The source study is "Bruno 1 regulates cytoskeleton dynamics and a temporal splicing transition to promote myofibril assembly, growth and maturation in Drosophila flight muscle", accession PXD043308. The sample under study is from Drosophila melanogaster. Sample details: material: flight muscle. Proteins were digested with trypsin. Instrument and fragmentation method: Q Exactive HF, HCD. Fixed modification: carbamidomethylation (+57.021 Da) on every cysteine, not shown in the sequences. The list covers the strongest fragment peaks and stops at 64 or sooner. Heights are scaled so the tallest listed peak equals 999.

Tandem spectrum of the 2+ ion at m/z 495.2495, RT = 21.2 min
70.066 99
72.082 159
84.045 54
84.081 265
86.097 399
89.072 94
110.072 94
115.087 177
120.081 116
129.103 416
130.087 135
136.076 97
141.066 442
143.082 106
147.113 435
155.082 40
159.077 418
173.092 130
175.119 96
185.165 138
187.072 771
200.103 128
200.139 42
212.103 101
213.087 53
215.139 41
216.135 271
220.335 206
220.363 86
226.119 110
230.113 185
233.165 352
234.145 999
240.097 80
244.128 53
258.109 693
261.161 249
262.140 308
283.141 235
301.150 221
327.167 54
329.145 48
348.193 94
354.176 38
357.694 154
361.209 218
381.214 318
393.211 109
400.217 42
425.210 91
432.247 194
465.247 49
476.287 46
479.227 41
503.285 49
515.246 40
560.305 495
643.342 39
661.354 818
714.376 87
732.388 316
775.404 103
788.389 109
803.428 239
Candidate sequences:
- ADAATGAAVDK	high
Elemental formula: C40H68N12O17 | Calculated monoisotopic mass: 988.4825 Da | Mass error: +1.9 ppm | Bond coverage: 9 of 10 | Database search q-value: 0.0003 | Species: Drosophila melanogaster | Measured neutral mass: 988.484 Da
Matched peaks:
661.35: y7
187.07: b2
258.11: b3
560.31: y6
147.11: y1
159.08: a2
129.10: y1-H2O
732.39: y8
262.14: y2
84.08: imm K-NH3
803.43: y9
301.15: a4
361.21: y3
432.25: y4
230.11: a3
115.09: internal AA-CO
72.08: imm V
357.69: y8-H2O 2+
130.09: y1-NH3
173.09: internal AT
200.10: internal GAA
393.21: y9-H2O 2+
143.08: internal AA
714.38: y8-H2O
240.10: b3-H2O
244.13: y2-H2O
503.29: y5
329.15: b4
155.08: internal AT-H2O
643.34: y7-H2O